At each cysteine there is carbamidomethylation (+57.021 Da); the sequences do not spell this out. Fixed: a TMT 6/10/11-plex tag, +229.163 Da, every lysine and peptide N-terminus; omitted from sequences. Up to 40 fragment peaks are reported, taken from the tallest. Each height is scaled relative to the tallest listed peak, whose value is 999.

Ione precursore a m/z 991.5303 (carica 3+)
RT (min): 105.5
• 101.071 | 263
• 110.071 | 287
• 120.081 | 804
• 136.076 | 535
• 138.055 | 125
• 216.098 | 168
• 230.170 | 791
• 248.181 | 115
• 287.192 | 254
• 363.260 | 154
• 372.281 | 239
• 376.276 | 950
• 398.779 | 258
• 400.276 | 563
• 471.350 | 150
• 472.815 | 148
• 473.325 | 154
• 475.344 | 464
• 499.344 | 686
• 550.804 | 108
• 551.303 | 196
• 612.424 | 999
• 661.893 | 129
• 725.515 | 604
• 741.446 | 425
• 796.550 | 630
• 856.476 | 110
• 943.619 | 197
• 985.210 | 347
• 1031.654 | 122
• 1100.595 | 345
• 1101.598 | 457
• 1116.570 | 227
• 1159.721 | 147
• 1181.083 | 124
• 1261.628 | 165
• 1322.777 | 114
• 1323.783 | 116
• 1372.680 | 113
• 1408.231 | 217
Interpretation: unknown

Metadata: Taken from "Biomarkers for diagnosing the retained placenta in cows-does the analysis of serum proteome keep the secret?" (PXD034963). This sample is of Bos taurus origin. Proteolytic enzyme: trypsin. The instrument in this experiment was Q Exactive.